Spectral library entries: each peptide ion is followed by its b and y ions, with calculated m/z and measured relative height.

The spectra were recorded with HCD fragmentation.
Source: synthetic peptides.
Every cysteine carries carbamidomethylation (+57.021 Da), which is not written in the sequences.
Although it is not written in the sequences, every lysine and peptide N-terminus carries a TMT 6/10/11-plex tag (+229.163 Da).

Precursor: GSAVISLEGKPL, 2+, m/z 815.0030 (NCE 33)
BEGIN PEAKS
- 1400.851: 2.00 <b10>
- 1342.814: 2.00 <y11>
- 1255.782: 2.00 <y10>
- 1184.745: 3.00 <y9>
- 1085.677: 8.00 <y8>
- 1043.593: 2.00 <b9>
- 986.572: 10.00 <b8>
- 972.593: 14.00 <y7>
- 885.561: 5.00 <y6>
- 857.529: 7.00 <b7>
- 772.477: 7.00 <y5>
- 749.456: 4.00 <b11^2+>
- 744.445: 10.00 <b6>
- 700.929: 100.00 <b10^2+>
- 657.413: 16.00 <b5>
- 643.434: 14.00 <y4>
- 586.413: 2.00 <y3>
- 544.329: 22.00 <b4>
- 543.342: 1.00 <y8^2+>
- 445.261: 10.00 <b3>
- 374.224: 5.00 <b2>
- 287.192: 3.00 <b1>
- 229.155: 4.00 <y2>
END PEAKS

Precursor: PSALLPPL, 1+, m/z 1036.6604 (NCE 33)
BEGIN PEAKS
- 808.513: 3.00 <b6>
- 711.460: 100.00 <b5>
- 598.376: 91.02 <b4>
- 485.292: 27.00 <b3>
- 414.255: 4.00 <b2>
- 326.207: 14.00 <y3>
- 229.155: 5.00 <y2>
END PEAKS

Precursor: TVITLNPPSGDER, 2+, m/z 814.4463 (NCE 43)
BEGIN PEAKS
- 1453.774: 2.00 <b12>
- 1297.675: 2.00 <y12>
- 1198.606: 6.00 <y11>
- 1085.522: 7.00 <y10>
- 984.474: 6.00 <y9>
- 871.545: 11.00 <b6>
- 871.390: 6.00 <y8>
- 757.502: 11.00 <b5>
- 757.348: 31.01 <y7>
- 660.295: 6.00 <y6>
- 644.418: 37.99 <b4>
- 563.242: 3.00 <y5>
- 543.370: 35.01 <b3>
- 476.210: 2.00 <y4>
- 430.286: 54.98 <b2>
- 419.188: 3.00 <y3>
- 331.218: 60.01 <b1>
- 304.162: 100.00 <y2>
- 175.119: 37.01 <y1>
END PEAKS

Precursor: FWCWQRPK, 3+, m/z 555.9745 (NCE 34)
BEGIN PEAKS
- 1037.486: 3.00 <b5>
- 909.428: 11.00 <b4>
- 723.349: 33.01 <b3>
- 645.342: 37.01 <y7^2+>
- 629.430: 2.00 <y3>
- 597.297: 33.01 <b6^2+>
- 563.318: 15.00 <b2>
- 552.303: 8.00 <y6^2+>
- 473.328: 100.00 <y2>
- 472.287: 4.00 <y5^2+>
- 379.248: 3.00 <y4^2+>
- 377.239: 15.00 <b1>
- 376.276: 16.00 <y1>
- 315.218: 3.00 <y3^2+>
- 237.168: 15.00 <y2^2+>
END PEAKS